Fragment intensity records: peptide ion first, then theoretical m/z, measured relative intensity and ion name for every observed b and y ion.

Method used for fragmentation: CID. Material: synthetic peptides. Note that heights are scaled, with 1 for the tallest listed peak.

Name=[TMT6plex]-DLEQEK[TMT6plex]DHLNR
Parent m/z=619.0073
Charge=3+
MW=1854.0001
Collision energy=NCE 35
mz,Intensity,Annotation
345.1971,0.050,b1
402.2459,0.010,y3
458.2812,0.020,b2
506.2985,0.050,y6 2+
539.3049,0.470,y4
570.8198,0.010,y7 2+
587.3238,0.120,b3
601.3451,0.070,b6 2+
634.8491,0.020,y8 2+
654.3318,0.010,y5
658.8585,1.000,b7 2+
715.3824,0.020,b4
727.3880,0.070,b8 2+
755.9124,0.090,y10 2+
783.9301,0.020,b9 2+
840.9515,0.140,b10 2+
844.4250,0.040,b5

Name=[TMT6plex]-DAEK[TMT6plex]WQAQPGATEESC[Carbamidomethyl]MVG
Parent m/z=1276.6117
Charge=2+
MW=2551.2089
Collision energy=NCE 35
mz,Intensity,Annotation
545.2769,0.040,b3
785.4249,0.030,b10 2+
820.9435,0.040,b11 2+
871.4673,0.060,b12 2+
902.5347,0.100,b4
912.3438,0.010,y8
935.9886,0.100,b13 2+
983.3809,0.020,y9
1000.5099,0.120,b14 2+
1044.0259,0.130,b15 2+
1088.6140,0.120,b5
1104.5167,0.030,y18 2+
1124.0413,0.200,b16 2+
1137.4551,0.440,y11
1189.5615,0.240,b17 2+
1216.6726,0.250,b6
1239.0957,0.480,b18 2+
1287.7097,0.160,b7
1336.5508,0.010,y13
1415.7683,1.000,b8
1512.8210,0.010,b9
1569.8425,0.040,b10
1640.8796,0.070,b11
1650.6887,0.020,y15
1741.9274,0.020,b12
1870.9700,0.020,b13

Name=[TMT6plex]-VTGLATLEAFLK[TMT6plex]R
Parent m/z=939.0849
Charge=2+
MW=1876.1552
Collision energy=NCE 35
mz,Intensity,Annotation
329.2386,0.300,b1
430.2863,0.210,b2
487.3078,0.420,b3
496.8082,0.010,y6 2+
532.3768,0.090,y2
600.3918,0.590,b4
603.8740,0.040,y8 2+
639.3926,0.040,y9 2+
645.4609,0.130,y3
671.4290,0.560,b5
695.9346,0.020,y10 2+
724.4454,0.070,y11 2+
772.4766,0.390,b6
774.9692,0.220,y12 2+
792.5293,0.220,y4
852.0290,0.410,b12 2+
863.5665,1.000,y5
885.5607,0.210,b7
992.6090,0.440,y6
1014.6033,0.680,b8
1085.6404,0.240,b9
1105.6931,0.370,y7
1206.7407,0.650,y8
1232.7089,0.180,b10
1277.7778,0.670,y9
1345.7928,0.120,b11
1390.8619,0.150,y10
1447.8834,0.370,y11
1548.9312,0.800,y12
1703.0508,0.270,b12

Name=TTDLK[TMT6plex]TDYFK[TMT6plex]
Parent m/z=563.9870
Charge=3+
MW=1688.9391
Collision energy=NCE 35
mz,Intensity,Annotation
188.6415,0.010,y1 2+
203.1026,0.040,b2
318.1296,0.070,b3
343.7074,0.060,y3 2+
376.2757,0.620,y1
394.7394,0.330,b5 2+
401.2209,0.090,y4 2+
431.2137,0.070,b4
445.2632,0.440,b6 2+
451.7447,0.040,y5 2+
502.7767,0.740,b7 2+
523.3442,1.000,y2
584.3084,0.700,b8 2+
630.3737,0.280,y6 2+
657.8426,0.530,b9 2+
686.4075,0.870,y3
686.9156,0.460,y7 2+
744.4291,0.260,y8 2+
788.4716,0.070,b5
801.4344,0.190,y4
902.4821,0.170,y5
1004.5461,0.020,b7

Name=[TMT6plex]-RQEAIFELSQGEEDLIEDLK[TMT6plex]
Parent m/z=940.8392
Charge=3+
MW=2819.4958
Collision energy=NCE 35
mz,Intensity,Annotation
322.1899,0.033,b3 2+
357.7084,0.025,b4 2+
376.2757,0.213,y1
386.2713,0.016,b1
414.2505,0.033,b5 2+
480.3024,0.016,y6 2+
487.7847,0.090,b6 2+
489.3598,0.500,y2
514.3299,0.033,b2
552.3060,0.205,b7 2+
602.3372,0.016,y8 2+
604.3867,0.271,y3
608.8480,0.090,b8 2+
643.3725,0.098,b3
652.3640,0.098,b9 2+
695.3691,0.016,y10 2+
714.4096,0.033,b4
716.3933,0.221,b10 2+
733.4293,0.631,y4
744.9041,0.164,b11 2+
759.3984,0.033,y11 2+
802.9145,0.033,y12 2+
809.4254,0.385,b12 2+
827.4937,0.107,b5
846.5134,0.434,y5
859.4565,0.033,y13 2+
873.9467,0.336,b13 2+
923.9778,0.180,y14 2+
931.4601,1.000,b14 2+
959.5975,0.344,y6
974.5621,0.123,b6
988.0021,0.820,b15 2+
997.5120,0.025,y15 2+
1044.5442,0.729,b16 2+
1074.6244,0.156,y7
1103.6046,0.107,b7
1109.0654,0.336,b17 2+
1154.0939,0.016,y18 2+
1166.5790,0.664,b18 2+
1203.6670,0.139,y8
1216.6887,0.098,b8
1218.1232,0.098,y19 2+
1223.1210,0.049,b19 2+
1303.7208,0.041,b9
1332.7096,0.139,y9
1389.7311,0.131,y10
1431.7793,0.049,b10
1488.8008,0.025,b11
1517.7897,0.016,y11
1604.8217,0.041,y12
1617.8434,0.016,b12
1717.9058,0.049,y13

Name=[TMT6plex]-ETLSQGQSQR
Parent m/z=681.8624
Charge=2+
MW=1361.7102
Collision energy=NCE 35
mz,Intensity,Annotation
288.1484,0.010,y5 2+
303.1775,0.060,y2
359.2128,0.510,b1
390.2096,0.090,y3
395.6937,0.020,y7 2+
452.2358,0.020,y8 2+
460.2605,0.410,b2
502.7596,0.090,y9 2+
518.2681,0.100,y4
573.3445,0.600,b3
575.2896,0.310,y5
660.3766,0.880,b4
703.3482,0.170,y6
788.4351,0.470,b5
790.3802,0.710,y7
845.4566,0.290,b6
903.4643,0.470,y8
973.5152,0.580,b7
1004.5120,1.000,y9
1060.5472,0.230,b8
1188.6058,0.420,b9